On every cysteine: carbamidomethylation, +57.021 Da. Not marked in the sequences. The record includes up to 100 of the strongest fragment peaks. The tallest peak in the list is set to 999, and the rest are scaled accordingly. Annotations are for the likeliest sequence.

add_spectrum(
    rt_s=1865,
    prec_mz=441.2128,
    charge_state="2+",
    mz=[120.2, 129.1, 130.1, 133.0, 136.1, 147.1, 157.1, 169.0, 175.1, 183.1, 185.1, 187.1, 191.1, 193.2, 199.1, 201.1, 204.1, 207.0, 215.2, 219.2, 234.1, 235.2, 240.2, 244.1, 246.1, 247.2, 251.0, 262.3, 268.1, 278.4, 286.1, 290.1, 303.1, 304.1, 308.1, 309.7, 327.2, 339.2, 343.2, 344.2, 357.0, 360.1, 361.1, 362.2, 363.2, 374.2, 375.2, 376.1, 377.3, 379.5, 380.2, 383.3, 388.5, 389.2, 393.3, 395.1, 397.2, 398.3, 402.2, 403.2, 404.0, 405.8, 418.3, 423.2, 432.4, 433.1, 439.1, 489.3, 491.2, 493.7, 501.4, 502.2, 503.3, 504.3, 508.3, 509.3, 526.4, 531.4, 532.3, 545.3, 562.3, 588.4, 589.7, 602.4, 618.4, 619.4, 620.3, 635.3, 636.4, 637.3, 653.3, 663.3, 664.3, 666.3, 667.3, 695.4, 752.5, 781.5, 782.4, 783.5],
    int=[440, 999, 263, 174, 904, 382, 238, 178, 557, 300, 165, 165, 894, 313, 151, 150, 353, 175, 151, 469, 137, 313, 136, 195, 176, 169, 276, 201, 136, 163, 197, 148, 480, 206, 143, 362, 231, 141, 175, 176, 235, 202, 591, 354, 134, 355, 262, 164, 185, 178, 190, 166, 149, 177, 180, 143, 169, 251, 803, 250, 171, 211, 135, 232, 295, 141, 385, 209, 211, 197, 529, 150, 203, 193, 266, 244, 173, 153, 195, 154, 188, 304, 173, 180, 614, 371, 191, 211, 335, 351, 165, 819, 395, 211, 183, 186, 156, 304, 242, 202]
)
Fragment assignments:
ion	m/z
imm(F)	120.2
y_1-H2O	129.1
y_1	147.1
y_2-NH3	187.1
a_2	191.1
b_2-H2O	201.1
y_2	204.1
b_2	219.2
y_3-NH3	286.1
y_3	303.1
b_3-H2O	361.1
y_4	374.2
prec-H2O 2+	432.4
y_5	503.3
y_6	663.3
y_6 M+1	664.3
Best match: AFCEAVGK
Confidence: 0.99
Mods: only the fixed ones; Molecular formula: C38H60N10O12S; Monoisotopic mass: 880.4113 Da; Cleavages seen: 6 of 7; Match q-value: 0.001; Precursor neutral mass: 880.411 Da; Residues the ladder does not order: A1-F2

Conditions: Digestion was done with trypsin. Instrument: Orbitrap Fusion (fragmentation by HCD). Fragment tolerance: 0.5 m/z.